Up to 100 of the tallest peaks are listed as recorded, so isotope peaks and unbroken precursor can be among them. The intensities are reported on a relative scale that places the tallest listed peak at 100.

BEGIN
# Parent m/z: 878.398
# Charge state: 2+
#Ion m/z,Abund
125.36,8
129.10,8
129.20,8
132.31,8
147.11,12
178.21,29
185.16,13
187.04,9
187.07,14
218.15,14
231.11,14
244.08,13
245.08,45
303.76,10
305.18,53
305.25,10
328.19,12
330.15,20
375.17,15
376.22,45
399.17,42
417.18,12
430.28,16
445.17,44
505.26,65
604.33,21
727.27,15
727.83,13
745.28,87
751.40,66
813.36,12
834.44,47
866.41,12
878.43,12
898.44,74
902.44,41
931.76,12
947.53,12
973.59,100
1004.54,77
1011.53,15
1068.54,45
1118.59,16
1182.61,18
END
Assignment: [-17.0265]-QFADENGLM[+15.9949]FVEASAK (0.99)
Molecular formula: C77H114N18O27S
Theoretical neutral mass: 1754.7822 Da
Explained intensity: 66%
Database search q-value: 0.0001
Precursor neutral mass: 1754.781 Da
Stretches of unproven order: Q1-A3, E5-N6
Fragment ions: [(129.10, "y1-H2O"), (147.11, "y1"), (187.07, "internal AD"), (218.15, "y2"), (231.11, "a2"), (245.08, "internal DE"), (305.18, "y3"), (330.15, "b3"), (376.22, "y4"), (417.18, "a4"), (445.17, "b4"), (505.26, "y5"), (604.33, "y6"), (727.27, "b7-H2O"), (745.28, "b7"), (751.40, "y7"), (834.44, "y8-CH4SO"), (898.44, "y8"), (947.53, "y9-CH4SO"), (1004.54, "y10-CH4SO"), (1011.53, "y9"), (1068.54, "y10"), (1118.59, "y11-CH4SO")]

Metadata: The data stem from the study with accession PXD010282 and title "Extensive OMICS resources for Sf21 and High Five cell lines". Species listed for the study: Spodoptera frugiperda and Trichoplusia ni. Sample conditions: strain: High Five; material: cells; extract: tryptic peptides, high pH reversed-phase prefractionated; method: MaxQuant Andromeda peak list, HCD FTMS. The protease used was trypsin. Fragment peaks have been charge-reduced to 1+ wherever their charge could be determined.